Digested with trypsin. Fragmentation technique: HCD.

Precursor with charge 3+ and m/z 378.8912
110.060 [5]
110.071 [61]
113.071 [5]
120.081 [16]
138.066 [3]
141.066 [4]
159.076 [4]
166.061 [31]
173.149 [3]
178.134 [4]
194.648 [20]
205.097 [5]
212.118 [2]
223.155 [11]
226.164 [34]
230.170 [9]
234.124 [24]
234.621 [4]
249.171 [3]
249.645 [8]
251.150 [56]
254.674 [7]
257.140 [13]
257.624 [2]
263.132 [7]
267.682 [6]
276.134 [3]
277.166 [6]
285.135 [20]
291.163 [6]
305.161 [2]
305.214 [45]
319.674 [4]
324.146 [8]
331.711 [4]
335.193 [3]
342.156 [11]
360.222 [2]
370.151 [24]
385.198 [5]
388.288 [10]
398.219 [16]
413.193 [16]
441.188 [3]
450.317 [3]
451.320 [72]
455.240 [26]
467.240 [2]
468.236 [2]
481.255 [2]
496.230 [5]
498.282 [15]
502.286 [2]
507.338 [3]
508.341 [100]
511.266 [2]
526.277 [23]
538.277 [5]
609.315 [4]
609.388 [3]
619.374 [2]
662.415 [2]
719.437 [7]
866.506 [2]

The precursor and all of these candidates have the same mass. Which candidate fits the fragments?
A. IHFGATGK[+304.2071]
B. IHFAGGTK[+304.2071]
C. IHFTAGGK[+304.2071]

Best fit: A

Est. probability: 99%
Peak assignments:
m/z 110.071: imm(H)
m/z 120.081: imm(F)
m/z 141.066: internal-TG-H2O
m/z 159.076: internal-TG
m/z 205.097: internal-FG
m/z 223.155: a2
m/z 226.164: y1++
m/z 251.150: b2
m/z 254.674: y2++
m/z 257.140: internal-HF-CO
m/z 276.134: internal-FGA
m/z 285.135: internal-HF
m/z 305.161: b6-H2O++
m/z 305.214: cleaved tag
m/z 331.711: y4-H2O++
m/z 342.156: internal-HFG
m/z 360.222: y5-H2O++
m/z 398.219: b3
m/z 413.193: internal-HFGA
m/z 451.320: y1
m/z 455.240: b4
m/z 498.282: a5
m/z 502.286: y7-H2O++
m/z 508.341: y2
m/z 526.277: b5
m/z 609.315: b6-H2O
m/z 609.388: y3
m/z 662.415: y4-H2O
m/z 719.437: y5-H2O
m/z 866.506: y6-H2O